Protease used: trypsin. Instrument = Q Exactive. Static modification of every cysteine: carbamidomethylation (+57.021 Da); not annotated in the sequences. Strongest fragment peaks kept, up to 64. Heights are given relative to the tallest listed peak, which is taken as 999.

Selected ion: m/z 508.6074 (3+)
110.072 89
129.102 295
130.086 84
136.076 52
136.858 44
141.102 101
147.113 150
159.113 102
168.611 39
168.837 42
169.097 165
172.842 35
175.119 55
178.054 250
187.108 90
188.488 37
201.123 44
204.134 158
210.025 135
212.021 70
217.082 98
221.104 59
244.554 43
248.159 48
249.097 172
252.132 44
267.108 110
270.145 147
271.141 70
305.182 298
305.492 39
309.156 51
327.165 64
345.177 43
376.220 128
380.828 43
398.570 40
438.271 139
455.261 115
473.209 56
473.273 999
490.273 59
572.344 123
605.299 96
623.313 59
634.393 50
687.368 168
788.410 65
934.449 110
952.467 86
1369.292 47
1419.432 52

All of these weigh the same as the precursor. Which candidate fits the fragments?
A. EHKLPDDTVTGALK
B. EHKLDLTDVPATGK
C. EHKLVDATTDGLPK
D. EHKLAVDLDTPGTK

B, that is, EHKLDLTDVPATGK. Looking at matched b and y ions, we get 2 for A, 11 for B, 2 for C and 4 for D.

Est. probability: 99%
Peak labels: {"immonium H": 110.072, "y1-H2O": 129.102, "y1-NH3": 130.086, "int. PA-CO": 141.102, "y1": 147.113, "int. PA": 169.097, "y2-NH3": 187.108, "y2": 204.134, "int. TD": 217.082, "b2-H2O": 249.097, "int. PAT-H2O": 252.132, "b2": 267.108, "int. PAT": 270.145, "y3": 305.182, "int. PATG": 327.165, "y4": 376.220, "y5-H2O": 455.261, "y5": 473.273, "b4-H2O": 490.273, "y6": 572.344, "b5-H2O": 605.299, "b5": 623.313, "y7": 687.368, "y8": 788.410, "b8": 952.467}